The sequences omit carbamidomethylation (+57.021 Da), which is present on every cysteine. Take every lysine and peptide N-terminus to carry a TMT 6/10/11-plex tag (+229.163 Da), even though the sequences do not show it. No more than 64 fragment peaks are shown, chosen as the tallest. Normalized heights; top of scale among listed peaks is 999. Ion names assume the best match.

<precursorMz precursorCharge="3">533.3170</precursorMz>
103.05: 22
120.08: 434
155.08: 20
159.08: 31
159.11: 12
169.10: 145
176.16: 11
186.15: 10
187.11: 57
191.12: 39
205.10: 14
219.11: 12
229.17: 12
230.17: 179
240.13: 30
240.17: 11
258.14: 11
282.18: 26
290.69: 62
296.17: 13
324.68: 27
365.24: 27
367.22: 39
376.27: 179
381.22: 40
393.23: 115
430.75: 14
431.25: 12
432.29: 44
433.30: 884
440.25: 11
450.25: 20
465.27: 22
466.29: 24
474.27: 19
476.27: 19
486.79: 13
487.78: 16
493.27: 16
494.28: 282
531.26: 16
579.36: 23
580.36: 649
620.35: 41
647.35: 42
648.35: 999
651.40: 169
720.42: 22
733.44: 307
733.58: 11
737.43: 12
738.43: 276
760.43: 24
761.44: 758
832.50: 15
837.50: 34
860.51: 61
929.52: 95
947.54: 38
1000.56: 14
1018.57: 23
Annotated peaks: y1+ +K at 376.27; y2+ +G at 433.30; y3+ +F at 580.36; y3++ at 290.69; y4+ +A at 651.40; y5+ +S at 738.43; y6+ +V at 837.50; b1+ +Y at 393.23; b2+ +T at 494.28; b4+ +PG at 648.35; b5+ +I at 761.44; b6+ +V at 860.51; b7+ +S at 947.54; b8+ +A at 1018.57; y3-NH3++ at 282.18; y5-H2O+ at 720.42; b2-H2O+ at 476.27; b7-H2O+ at 929.52; b8-H2O+ at 1000.56; a1+ at 365.24; a2+ at 466.29; a4+ at 620.35; a5+ at 733.44; int PG at 155.08; int SA at 159.08; int VS-CO at 159.11; int VS-H2O at 169.10; int VS at 187.11; int AF-CO at 191.12; int FG at 205.10; int AF at 219.11; int VSA-H2O at 240.13; int VSA at 258.14; imm F at 120.08; intact tag at 230.17
Possible sequences:
1) YTPGIVSAFGK - confident, 99%
Modified residues: only the fixed ones | Molecular formula: C70[13C]8H122N14[15N]2O19 | Bond coverage: 9 of 10 | Protein: ATP synthase peripheral stalk subunit OSCP, mitochondrial (ATP5O, A0A8V0Y9X9) | Location: 146-156 | Organism: Gallus gallus | Precursor neutral mass: 1596.929 Da

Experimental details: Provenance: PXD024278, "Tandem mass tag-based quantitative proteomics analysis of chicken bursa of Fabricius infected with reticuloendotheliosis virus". The sample was prepared from Gallus gallus. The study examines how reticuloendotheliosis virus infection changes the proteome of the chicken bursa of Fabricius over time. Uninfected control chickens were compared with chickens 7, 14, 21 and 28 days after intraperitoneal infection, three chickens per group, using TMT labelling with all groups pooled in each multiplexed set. For digestion, trypsin was used. Setup: Q Exactive Plus, HCD.